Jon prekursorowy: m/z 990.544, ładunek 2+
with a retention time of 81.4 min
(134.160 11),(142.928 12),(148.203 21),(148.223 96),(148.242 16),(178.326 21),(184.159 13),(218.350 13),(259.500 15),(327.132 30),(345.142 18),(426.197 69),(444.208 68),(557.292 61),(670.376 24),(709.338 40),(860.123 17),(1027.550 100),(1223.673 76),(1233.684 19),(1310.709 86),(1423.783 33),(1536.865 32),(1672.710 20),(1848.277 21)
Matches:
1) [Acetyl]-SNTVLISPVPPSWKDLGK, probability 0.90
Modifications: acetylation on the N-terminus
Elemental formula: C91H146N22O27
Matched intensity: 64%
Backbone bonds with an ion: 6 of 17
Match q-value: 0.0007
From protein: BY PROTMAP: gi|472585755|gb|EMS23306.1| voltage-dependent ion-selective channel [Rhodosporidium toruloides NP11] gi|647400558|emb|CDR46128.1| RHTO0S12e00760g1_1 [Rhodosporidium toruloides] (FGENESH: predicted gene_14.240, A0A0K3CMF3)
Organism: Rhodotorula toruloides
Neutral mass: 1979.073 Da
What each peak is: y9 = 1027.550; y11 = 1223.673; y12 = 1310.709; y13 = 1423.783; y14 = 1536.865; b3 = 345.142; b4 = 444.208; b5 = 557.292; b6 = 670.376; b3-H2O = 327.132; b4-H2O = 426.197

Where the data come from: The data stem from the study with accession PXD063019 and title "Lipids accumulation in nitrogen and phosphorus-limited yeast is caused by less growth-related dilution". Species in the dataset: Yarrowia lipolytica and Rhodotorula toruloides. Protease: trypsin. Fragment ions were generated by HCD.